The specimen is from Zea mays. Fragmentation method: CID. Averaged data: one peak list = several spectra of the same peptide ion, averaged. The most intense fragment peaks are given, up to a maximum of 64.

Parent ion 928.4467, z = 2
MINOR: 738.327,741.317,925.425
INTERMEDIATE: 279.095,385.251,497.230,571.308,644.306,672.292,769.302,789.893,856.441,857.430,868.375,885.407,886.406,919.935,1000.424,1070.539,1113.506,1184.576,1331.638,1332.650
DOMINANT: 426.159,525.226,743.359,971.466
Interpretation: YDFVFNVDIGDGEPIR, 99%
Theoretical neutral mass: 1854.8788 Da
Ions assigned: 385.251: y3 +PIR | 571.308: y5 +GE | 743.359: y7 +GD | 856.441: y8 +I | 971.466: y9 +D | 1070.539: y10 +V | 1184.576: y11 +N | 1331.638: y12 +F | 279.095: b2 +YD | 426.159: b3 +F | 525.226: b4 +V | 672.292: b5 +F | 885.407: b7 +NV | 1000.424: b8 +D | 1113.506: b9 +I | 769.302: b6-17 | 868.375: b7-17 | 497.230: a4 | 644.306: a5 | 919.935: prec-17^2+ | 857.430: y8 iso1 | 1332.650: y12 iso1